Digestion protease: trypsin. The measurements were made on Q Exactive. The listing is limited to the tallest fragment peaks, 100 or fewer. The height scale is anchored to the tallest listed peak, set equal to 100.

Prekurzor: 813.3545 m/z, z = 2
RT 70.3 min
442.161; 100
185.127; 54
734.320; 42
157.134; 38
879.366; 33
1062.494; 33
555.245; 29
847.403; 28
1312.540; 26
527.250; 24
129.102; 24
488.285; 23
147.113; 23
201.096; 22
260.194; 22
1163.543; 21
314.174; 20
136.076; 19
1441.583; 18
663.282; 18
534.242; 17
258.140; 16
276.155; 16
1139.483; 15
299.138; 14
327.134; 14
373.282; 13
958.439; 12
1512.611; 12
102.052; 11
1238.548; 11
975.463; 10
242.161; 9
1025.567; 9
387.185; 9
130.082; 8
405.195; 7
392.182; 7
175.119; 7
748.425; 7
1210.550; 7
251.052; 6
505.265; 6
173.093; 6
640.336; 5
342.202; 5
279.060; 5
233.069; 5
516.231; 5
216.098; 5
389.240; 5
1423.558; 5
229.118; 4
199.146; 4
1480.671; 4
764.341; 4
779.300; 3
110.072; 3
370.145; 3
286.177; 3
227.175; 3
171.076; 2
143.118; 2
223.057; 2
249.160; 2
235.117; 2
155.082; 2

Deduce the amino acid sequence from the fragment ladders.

The neutral mass calculated from the precursor m/z 813.3545 and charge 2+ is 1624.694 Da.

The y series goes from the C-terminus, and its starting value is water plus a proton (19.018):
y1 147.113: +128.095 = K
y2 276.155: +129.042 = E
y3 405.195: +129.040 = E
y4 534.242: +129.047 = E
y5 663.282: +129.040 = E
y6 734.320: +71.038 = A
y7 847.403: +113.083 = L/I
y8 975.463: +128.060 = Q
y9 1062.494: +87.031 = S
y10 1163.543: +101.049 = T
y11 1312.540: +148.997 = C(+45.99)
y12 1441.583: +129.043 = E
y13 1512.611: +71.028 = A
MH+ minus the last y ion: 113.09 = L/I

Take a proton (1.007) as the start and read the b series from the N-terminus:
b2 185.127: +184.120 = possibly A + L/I
b3 314.174: +129.047 = E
b(n) 779.300: +465.126 = an open gap

The matched peptide is IAEC[Methylthio]TSQLAEEEEK, calculated mass 1624.696 Da. The steps do not tell L from I, so the letters chosen there are not shown by the ladders.

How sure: 0.99
Matched peaks: [(129.102, "y_1-H2O"), (147.113, "y_1"), (157.134, "a_2"), (185.127, "b_2"), (216.098, "internal-SQ"), (223.057, "internal-C[Methylthio]T-CO"), (251.052, "internal-C[Methylthio]T"), (276.155, "y_2"), (286.177, "a_3"), (314.174, "b_3"), (387.185, "y_3-H2O"), (405.195, "y_3"), (516.231, "y_4-H2O"), (534.242, "y_4"), (663.282, "y_5"), (734.320, "y_6"), (779.300, "b_7"), (847.403, "y_7"), (958.439, "y_8-NH3"), (975.463, "y_8"), (1062.494, "y_9"), (1163.543, "y_10"), (1312.540, "y_11"), (1423.558, "y_12-H2O"), (1441.583, "y_12"), (1512.611, "y_13")]